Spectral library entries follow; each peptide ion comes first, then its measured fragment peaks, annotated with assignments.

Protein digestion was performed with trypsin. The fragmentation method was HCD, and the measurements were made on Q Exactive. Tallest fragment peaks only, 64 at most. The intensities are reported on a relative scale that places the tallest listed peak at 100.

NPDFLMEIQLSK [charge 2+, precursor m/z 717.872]
110.072 27
120.081 55 Imm-F
129.103 12 y1-H2O
130.087 11 y1-NH3
136.076 21
147.113 12 y1
201.123 16
202.083 19
212.103 18 b2
219.114 11
228.134 17
234.146 13 y2
256.165 12
261.160 12
290.151 38
297.158 17
315.167 47
332.198 18
358.215 18
375.196 16
386.205 14
403.236 23
422.204 13
428.253 16
439.231 21
440.215 18
444.225 13
457.242 15
471.295 13
488.252 13
498.234 24
499.294 20
500.248 17
509.261 36
510.253 14
515.261 19
516.247 24
517.270 12
533.273 17
538.302 13
553.301 14
559.287 26 a5
568.797 26
569.280 38 b5-H2O
570.341 19
576.316 13
582.795 18
586.300 22
587.284 40 b5
601.335 12
602.795 16
604.309 30
611.306 100
629.329 12
651.384 12
654.357 13
672.374 25
682.358 14
699.392 13
700.369 25
848.462 27 y7
961.547 15 y8
1108.610 13 y9
1221.608 22
Probability: 99%